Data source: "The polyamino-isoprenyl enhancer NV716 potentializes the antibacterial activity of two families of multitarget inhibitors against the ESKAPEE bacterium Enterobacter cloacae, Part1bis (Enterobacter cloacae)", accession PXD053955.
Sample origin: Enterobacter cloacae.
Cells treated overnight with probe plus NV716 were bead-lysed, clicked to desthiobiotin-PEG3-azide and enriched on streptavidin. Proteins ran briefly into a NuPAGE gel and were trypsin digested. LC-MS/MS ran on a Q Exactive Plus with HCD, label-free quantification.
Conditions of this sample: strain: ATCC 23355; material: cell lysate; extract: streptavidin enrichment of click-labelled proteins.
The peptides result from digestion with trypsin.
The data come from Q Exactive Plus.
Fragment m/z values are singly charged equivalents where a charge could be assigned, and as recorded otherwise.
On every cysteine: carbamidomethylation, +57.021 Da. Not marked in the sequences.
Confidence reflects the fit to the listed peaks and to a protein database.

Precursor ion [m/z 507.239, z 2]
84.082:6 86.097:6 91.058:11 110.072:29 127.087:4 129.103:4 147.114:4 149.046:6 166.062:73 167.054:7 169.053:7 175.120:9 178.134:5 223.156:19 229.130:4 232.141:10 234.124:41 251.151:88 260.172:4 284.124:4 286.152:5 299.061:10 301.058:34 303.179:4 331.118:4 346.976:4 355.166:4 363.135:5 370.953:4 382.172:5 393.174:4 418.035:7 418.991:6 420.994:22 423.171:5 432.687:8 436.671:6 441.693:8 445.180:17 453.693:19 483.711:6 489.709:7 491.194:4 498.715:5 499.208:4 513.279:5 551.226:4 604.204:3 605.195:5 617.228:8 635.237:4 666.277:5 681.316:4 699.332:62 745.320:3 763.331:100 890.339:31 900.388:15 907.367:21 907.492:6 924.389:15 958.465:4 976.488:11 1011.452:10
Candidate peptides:
* IHPGEAM[+15.9949]DK | almost certain, 99%
PTMs: oxidation on M7
Monoisotopic mass: 1012.4648 Da
Cleavages seen: 4 of 8
Observed mass: 1012.463 Da
Marked peaks:
84.082 6 imm(K-NH3)
86.097 6 imm(L/I)
91.058 11 n/a
110.072 29 imm(H)
127.087 4 n/a
129.103 4 y1-H2O
147.114 4 y1
149.046 6 n/a
166.062 73 n/a
167.054 7 n/a
169.053 7 n/a
175.120 9 n/a
178.134 5 n/a
223.156 19 a2
229.130 4 n/a
232.141 10 n/a
234.124 41 n/a
251.151 88 b2
260.172 4 n/a
284.124 4 internal PGE
286.152 5 n/a
299.061 10 n/a
301.058 34 n/a
303.179 4 n/a
331.118 4 n/a
346.976 4 n/a
355.166 4 n/a
363.135 5 n/a
370.953 4 n/a
382.172 5 y7^2+
393.174 4 n/a
418.035 7 n/a
418.991 6 n/a
420.994 22 n/a
423.171 5 n/a
432.687 8 n/a
436.671 6 n/a
441.693 8 y8-H2O^2+
445.180 17 n/a
453.693 19 n/a
483.711 6 n/a
489.709 7 n/a
491.194 4 n/a
498.715 5 n/a
499.208 4 n/a
513.279 5 n/a
551.226 4 n/a
604.204 3 n/a
605.195 5 n/a
617.228 8 internal PGEAM[+15.9949]D
635.237 4 n/a
666.277 5 y6
681.316 4 n/a
699.332 62 y7-CH4SO
745.320 3 y7-H2O
763.331 100 y7
890.339 31 n/a
900.388 15 y8
907.367 21 n/a
907.492 6 n/a
924.389 15 n/a
958.465 4 n/a
976.488 11 n/a
1011.452 10 n/a